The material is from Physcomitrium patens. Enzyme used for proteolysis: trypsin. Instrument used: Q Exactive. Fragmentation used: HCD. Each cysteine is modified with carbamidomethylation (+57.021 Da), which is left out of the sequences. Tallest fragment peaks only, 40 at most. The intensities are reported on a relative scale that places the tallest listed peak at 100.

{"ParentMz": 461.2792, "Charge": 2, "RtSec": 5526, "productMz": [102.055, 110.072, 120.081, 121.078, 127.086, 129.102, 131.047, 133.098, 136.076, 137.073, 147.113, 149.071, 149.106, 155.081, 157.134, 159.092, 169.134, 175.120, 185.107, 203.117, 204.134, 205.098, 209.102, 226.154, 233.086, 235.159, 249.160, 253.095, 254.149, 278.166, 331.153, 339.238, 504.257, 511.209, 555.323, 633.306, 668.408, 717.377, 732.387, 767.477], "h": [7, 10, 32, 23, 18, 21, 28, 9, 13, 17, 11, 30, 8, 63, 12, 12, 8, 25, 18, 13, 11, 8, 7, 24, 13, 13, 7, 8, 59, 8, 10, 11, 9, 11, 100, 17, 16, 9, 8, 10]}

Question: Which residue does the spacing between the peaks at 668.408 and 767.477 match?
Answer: The gap is 99.069, which matches valine (V), residue mass 99.068.

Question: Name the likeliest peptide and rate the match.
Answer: GPVIPSPVR
Assignment confidence: high
Alternative assignments: none close

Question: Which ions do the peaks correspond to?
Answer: a2 = 127.086, b2-H2O = 137.073, b2 = 155.081, y1 = 175.120, a3 = 226.154, b3 = 254.149, y5 2+ = 278.166, y5 = 555.323, y6 = 668.408, y7 = 767.477

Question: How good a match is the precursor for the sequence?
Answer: The calculated m/z is 461.2795, so the error is -0.5 ppm.

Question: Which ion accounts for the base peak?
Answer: The signal at m/z 555.323 corresponds to y5, namely the last 5 residues (PSPVR), charge 1+.